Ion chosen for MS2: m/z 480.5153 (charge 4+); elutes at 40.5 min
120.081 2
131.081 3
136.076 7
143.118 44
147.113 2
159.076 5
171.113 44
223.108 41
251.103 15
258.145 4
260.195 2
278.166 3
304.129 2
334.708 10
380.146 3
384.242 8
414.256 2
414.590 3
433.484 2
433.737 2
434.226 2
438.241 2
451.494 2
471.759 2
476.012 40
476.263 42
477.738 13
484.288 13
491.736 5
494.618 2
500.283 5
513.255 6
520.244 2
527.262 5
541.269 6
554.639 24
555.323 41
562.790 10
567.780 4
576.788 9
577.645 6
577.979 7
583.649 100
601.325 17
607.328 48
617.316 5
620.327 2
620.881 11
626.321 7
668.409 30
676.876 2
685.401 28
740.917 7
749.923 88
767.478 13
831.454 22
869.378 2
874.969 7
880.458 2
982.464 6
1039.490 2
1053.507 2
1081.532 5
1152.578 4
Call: VASYEEFRGIVLASHLK
Confidence: very high, 99%
Chemical formula: C88H139N23O25; Bonds covered: 14 of 16; Neutral mass: 1918.032 Da; Residues the ladder does not order: F7-R8, S14-H15
Marked peaks: {"147.113": "y(1) +K", "260.195": "y(2) +L", "484.288": "y(4) +SH", "555.323": "y(5) +A", "278.166": "y(5)++", "668.409": "y(6) +L", "334.708": "y(6)++", "767.478": "y(7) +V", "384.242": "y(7)++", "620.881": "y(11)++", "414.256": "y(11)+++", "685.401": "y(12)++ +E", "749.923": "y(13)++ +E", "500.283": "y(13)+++", "831.454": "y(14)++ +Y", "554.639": "y(14)+++", "874.969": "y(15)++ +S", "583.649": "y(15)+++", "607.328": "y(16)+++ +A", "171.113": "b(2) +VA", "258.145": "b(3) +S", "982.464": "b(8)", "491.736": "b(8)++", "1039.490": "b(9) +G", "520.244": "b(9)++", "1152.578": "b(10) +I", "576.788": "b(10)++", "626.321": "b(11)++ +V", "740.917": "y(13)-H2O++", "567.780": "b(10)-H2O++", "617.316": "b(11)-H2O++", "143.118": "a(2)", "476.012": "precursor-H2O++++", "476.263": "precursor-NH3++++", "131.081": "int. AS-CO", "159.076": "int. AS", "223.108": "int. SY-CO", "251.103": "int. SY", "380.146": "int. SYE", "120.081": "immonium F", "136.076": "immonium Y", "414.590": "y(11)+++ iso1"}

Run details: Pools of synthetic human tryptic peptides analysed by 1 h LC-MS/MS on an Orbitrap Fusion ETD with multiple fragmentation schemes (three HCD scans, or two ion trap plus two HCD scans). Recorded for this sample: run type: standard. Acquired with HCD fragmentation. Origin: chemical peptide synthesis.